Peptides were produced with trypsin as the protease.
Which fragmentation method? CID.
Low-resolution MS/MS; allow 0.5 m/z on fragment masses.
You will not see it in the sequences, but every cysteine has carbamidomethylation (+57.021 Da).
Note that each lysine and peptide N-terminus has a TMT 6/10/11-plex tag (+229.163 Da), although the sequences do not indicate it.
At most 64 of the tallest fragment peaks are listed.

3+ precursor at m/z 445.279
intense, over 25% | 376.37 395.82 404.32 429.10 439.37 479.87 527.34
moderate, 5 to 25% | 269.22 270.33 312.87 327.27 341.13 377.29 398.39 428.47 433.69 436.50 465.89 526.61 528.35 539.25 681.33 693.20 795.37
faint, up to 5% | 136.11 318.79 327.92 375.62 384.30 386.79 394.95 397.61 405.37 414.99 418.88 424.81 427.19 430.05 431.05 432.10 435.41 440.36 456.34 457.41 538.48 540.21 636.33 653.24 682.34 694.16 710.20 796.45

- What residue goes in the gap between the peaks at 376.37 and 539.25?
  The distance between the peaks is 162.88, which fits the residue mass of tyrosine (Y), 163.06.

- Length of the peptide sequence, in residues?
  Number of residues: 8.

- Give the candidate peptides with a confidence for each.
  - LLAPGNYK (prob. 99%)

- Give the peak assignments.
  376.37 = y1 | 539.25 = y2 | 270.33 = y2++ | 327.27 = y3++ | 710.20 = y4 | 404.32 = y5++ | 456.34 = b2 | 527.34 = b3 | 312.87 = b4++ | 681.33 = b5 | 341.13 = b5++ | 795.37 = b6 | 398.39 = b6++ | 479.87 = b7++ | 636.33 = y3-NH3 | 439.37 = prec-H2O+++ | 136.11 = immonium Y | 377.29 = y1 isotope | 528.35 = b3 isotope | 540.21 = y2 isotope | 682.34 = b5 isotope | 796.45 = b6 isotope

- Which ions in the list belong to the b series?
  b2, b3, b4, b5, b6 and b7.

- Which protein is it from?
  Carboxypeptidase E (Cpe, Q00493), residues 413 to 420.

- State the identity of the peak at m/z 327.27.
  The ion observed at m/z 327.27 is y3++. It represents the last 3 residues (NYK), charge 2+.

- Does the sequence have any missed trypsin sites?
  Count: 0.